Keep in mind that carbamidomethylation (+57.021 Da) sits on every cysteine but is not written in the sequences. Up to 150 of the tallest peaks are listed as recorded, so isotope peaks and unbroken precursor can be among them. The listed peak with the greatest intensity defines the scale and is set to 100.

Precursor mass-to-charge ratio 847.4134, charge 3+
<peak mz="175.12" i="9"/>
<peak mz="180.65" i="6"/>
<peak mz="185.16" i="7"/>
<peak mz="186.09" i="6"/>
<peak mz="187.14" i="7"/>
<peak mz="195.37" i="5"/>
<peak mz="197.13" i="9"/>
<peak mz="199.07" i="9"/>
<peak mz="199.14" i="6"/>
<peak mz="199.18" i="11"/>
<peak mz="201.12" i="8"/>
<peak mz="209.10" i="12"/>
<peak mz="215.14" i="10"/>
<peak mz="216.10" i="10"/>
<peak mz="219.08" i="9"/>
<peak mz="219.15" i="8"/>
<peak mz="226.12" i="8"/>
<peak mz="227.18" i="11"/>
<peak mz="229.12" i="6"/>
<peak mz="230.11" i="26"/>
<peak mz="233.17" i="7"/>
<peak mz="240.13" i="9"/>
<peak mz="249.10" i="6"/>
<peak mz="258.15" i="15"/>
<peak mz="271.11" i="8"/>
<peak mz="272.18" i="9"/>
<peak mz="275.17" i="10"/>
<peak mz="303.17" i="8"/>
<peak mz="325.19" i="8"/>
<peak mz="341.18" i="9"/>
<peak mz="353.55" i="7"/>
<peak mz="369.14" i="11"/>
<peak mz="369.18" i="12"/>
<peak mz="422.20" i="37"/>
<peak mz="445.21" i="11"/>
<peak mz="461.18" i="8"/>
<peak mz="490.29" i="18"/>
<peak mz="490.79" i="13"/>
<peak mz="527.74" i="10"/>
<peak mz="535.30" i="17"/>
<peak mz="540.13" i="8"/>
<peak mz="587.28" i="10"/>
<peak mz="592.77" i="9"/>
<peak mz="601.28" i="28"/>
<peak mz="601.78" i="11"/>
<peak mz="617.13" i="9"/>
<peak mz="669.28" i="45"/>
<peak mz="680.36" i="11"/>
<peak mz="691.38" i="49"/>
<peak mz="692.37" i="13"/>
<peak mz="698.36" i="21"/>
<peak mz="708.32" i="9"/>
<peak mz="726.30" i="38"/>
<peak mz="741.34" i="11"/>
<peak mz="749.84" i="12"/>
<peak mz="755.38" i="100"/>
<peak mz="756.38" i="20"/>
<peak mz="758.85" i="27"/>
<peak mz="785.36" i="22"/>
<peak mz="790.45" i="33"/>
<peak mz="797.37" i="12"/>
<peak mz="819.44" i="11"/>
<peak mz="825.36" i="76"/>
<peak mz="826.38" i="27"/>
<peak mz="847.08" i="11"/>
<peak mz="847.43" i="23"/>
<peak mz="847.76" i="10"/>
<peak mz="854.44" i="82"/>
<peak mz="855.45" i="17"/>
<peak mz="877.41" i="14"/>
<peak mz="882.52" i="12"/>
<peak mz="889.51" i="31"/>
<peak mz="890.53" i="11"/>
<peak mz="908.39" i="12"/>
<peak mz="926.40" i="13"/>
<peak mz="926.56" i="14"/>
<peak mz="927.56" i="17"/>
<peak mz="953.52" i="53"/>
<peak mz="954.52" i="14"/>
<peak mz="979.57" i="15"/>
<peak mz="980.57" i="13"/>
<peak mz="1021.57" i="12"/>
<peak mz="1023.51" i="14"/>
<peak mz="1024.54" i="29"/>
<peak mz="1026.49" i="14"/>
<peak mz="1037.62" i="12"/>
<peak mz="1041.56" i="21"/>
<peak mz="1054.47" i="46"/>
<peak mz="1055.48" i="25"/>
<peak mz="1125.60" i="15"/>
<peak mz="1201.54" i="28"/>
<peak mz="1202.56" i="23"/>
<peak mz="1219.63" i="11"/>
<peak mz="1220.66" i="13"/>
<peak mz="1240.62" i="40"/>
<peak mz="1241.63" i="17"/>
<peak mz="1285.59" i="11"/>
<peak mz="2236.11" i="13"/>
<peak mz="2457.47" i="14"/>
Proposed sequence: AHCSNVGVTQFVDTAVVGYLM[+15.9949]QK [confident]
Molecular formula: C110H174N30O35S2
Theoretical neutral mass: 2539.2199 Da
Backbone bonds with an ion: 18 of 22
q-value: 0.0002
Source protein: Phosphoglycerate kinase (pgk, B0MGD2)
Order not shown by the fragments: A1-H2, S4-V6, Q22-K23
Identified fragments: 275.17 y2 | 422.20 y3 | 535.30 y4 | 698.36 y5 | 755.38 y6 | 854.44 y7 | 953.52 y8 | 1024.54 y9 | 1125.60 y10 | 1240.62 y11 | 209.10 b2 | 369.14 b3 | 669.28 b6 | 726.30 b7 | 825.36 b8 | 926.40 b9 | 1054.47 b10 | 527.74 b10²⁺ | 1201.54 b11 | 601.28 b11²⁺ | 708.32 b13²⁺ | 758.85 b14²⁺ | 258.15 y2-NH3 | 691.38 y6-CH4SO | 790.45 y7-CH4SO | 889.51 y8-CH4SO | 908.39 b9-H2O | 592.77 b11-NH3²⁺ | 749.84 b14-H2O²⁺ | 785.36 b15-H2O²⁺ | 797.37 a8 | 199.14 internal VV | 201.12 internal VT | 230.11 internal TQ | 461.18 internal CSNV | 601.78 b11²⁺+i | 756.38 y6+i | 855.45 y7+i | 954.52 y8+i | 1055.48 b10+i | 1202.56 b11+i | 1241.63 y11+i

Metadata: The study covers Anaerostipes caccae and Pseudoramibacter alactolyticus. Experimental condition: material: cells; time: mid-exponential phase. The digestion used trypsin. Which instrument and fragmentation? Q Exactive and HCD.